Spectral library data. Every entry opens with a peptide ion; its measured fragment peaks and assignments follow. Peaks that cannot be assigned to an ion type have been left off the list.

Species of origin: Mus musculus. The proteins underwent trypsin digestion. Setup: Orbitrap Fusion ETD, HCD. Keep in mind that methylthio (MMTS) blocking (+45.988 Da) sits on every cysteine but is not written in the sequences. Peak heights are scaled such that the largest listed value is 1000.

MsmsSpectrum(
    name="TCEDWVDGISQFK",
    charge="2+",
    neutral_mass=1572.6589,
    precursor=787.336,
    Mz=np.array([120.08,129.10,147.11,159.09,223.06,251.05,495.13,509.28,679.38,794.41,893.48,1079.55,1194.57,1323.63]),
    intensity=np.array([1000,550,396,392,678,321,343,669,600,873,649,433,373,375]),
    ann=["Imm-F","y1-H2O","y1","Imm-W","a2","b2","b4","y4","y6","y7","y8","y9","y10","y11"]
)
ID confidence: 99%

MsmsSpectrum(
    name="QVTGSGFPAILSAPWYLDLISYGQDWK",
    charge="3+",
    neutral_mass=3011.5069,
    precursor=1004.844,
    Mz=np.array([120.08,136.08,147.11,159.09,173.13,183.11,200.14,201.12,228.13,256.14,284.14,333.19,447.20,448.22,559.25,576.28,633.30,659.32,660.30,675.32,677.33,788.40,796.37,827.41,845.41,883.40,892.44,940.49,958.50,996.48,1109.56,1211.63,1224.59,1229.66,1337.68,1500.75,1783.88,1784.88]),
    intensity=np.array([612,364,171,175,121,145,143,193,143,282,463,297,220,268,125,146,448,239,182,561,495,192,437,253,379,1000,194,145,319,607,217,195,441,323,329,271,218,376]),
    ann=["Imm-F","Imm-Y","y1","Imm-W","internal VT-CO","internal VT-H2O","a2","internal VT","b2","internal PW-CO","internal PW","y2","internal PWY","y3","y4-NH3","y4","y5","b7-H2O","b7-NH3","internal PWYLD","b7","internal PWYLDL","y6","b9-H2O","b9","y7","y14²⁺","b10-H2O","b10","y8","y9","b13-H2O","y10","b13","y11","y12","y14","y14+i"]
)
ID confidence: 99%

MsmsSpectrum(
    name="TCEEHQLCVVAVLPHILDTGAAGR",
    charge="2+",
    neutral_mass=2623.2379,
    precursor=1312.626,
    Mz=np.array([175.12,532.28,618.21,646.20,760.40,774.26,887.34,1036.34,1107.59,1135.41,1220.68,1234.48,1305.52,1319.75,1390.78,1404.58,1489.85,1490.85,1517.66,1737.92,1738.93,1851.01]),
    intensity=np.array([217,455,158,226,145,489,387,243,1000,281,449,299,242,201,413,193,277,294,158,169,217,172]),
    ann=["y1","y6","a5","b5","y8","b6","b7","b8","y11","b9","y12","b10","b11","y13","y14","b12","y15","y15+i","b13","y17","y17+i","y18"]
)
ID confidence: 99%